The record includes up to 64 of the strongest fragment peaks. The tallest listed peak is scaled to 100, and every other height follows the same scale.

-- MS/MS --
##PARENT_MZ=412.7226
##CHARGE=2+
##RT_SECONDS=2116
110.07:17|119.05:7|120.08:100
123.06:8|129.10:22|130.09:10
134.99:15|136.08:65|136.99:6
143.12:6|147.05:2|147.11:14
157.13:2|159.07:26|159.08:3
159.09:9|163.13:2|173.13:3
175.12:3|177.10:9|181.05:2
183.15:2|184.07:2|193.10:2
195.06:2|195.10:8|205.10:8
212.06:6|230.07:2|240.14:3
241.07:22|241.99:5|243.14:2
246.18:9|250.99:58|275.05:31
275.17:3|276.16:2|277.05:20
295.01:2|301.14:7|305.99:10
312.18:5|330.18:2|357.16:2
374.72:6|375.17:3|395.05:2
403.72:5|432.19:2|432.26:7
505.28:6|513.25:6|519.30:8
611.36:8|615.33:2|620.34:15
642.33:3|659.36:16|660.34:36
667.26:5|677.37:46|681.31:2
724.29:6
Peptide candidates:
1) FGTSWVK (99%)
Mods: none
Matched intensity: 44%
Cleavages seen: 6 of 6
Taxon: Homo sapiens
Neutral mass: 823.431 Da
Order not shown by the fragments: none
Annotated peaks:
mz,ion
147.11,y1 +K
246.18,y2 +V
432.26,y3 +W
519.30,y4 +S
620.34,y5 +T
677.37,y6 +G
205.10,b2 +FG
129.10,y1-H2O
130.09,y1-NH3
659.36,y6-H2O
660.34,y6-NH3
330.18,y6-H2O++
375.17,b4-H2O
177.10,a2
403.72,p-H2O++
159.08,internal-GT
120.08,imm F
159.09,imm W

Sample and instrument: Biological source: Homo sapiens. Frag. method: HCD.